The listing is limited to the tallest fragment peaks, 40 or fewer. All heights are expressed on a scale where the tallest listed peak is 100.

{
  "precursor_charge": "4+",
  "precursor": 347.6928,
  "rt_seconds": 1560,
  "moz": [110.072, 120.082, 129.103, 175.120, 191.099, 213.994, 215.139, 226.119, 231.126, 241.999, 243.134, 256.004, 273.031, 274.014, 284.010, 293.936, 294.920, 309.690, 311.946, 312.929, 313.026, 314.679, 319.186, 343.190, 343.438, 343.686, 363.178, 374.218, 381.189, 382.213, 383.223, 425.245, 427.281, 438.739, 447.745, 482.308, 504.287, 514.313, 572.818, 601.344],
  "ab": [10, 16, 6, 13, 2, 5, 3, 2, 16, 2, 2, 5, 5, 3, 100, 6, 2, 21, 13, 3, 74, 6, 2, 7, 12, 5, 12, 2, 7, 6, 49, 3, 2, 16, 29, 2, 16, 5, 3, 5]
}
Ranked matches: {"DKHLEFSSLRR": 0.99}
Calculated monoisotopic mass: 1386.7368 Da
Mass error: +3.8 ppm
Matched intensity: 49%
Cleavages seen: 6 of 10
From protein: Histone acetyltransferase p300 (EP300, Q09472)
Species: Homo sapiens
Order taken from the database: D1-K2, S7-R10
Fragment matches:
383.223,y6(2+)
447.745,y7(2+)
309.690,y5(2+)
120.082,F immonium
504.287,y8(2+)
438.739,y7-18(2+)
175.120,y1
363.178,b3-18
343.438,p-17(4+)
110.072,H immonium
381.189,b3
343.190,p-18(4+)
382.213,y9(3+)
601.344,y5-17
514.313,y4-17
343.686,p-17(4+) isotope
215.139,internal-LE-28
572.818,y9(2+)
243.134,internal-LE
191.099,b3(2+)
427.281,y3-17
374.218,y6-18(2+)
226.119,b2-18

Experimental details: Material from Homo sapiens was analysed. Digested with trypsin. Precursors were fragmented using HCD.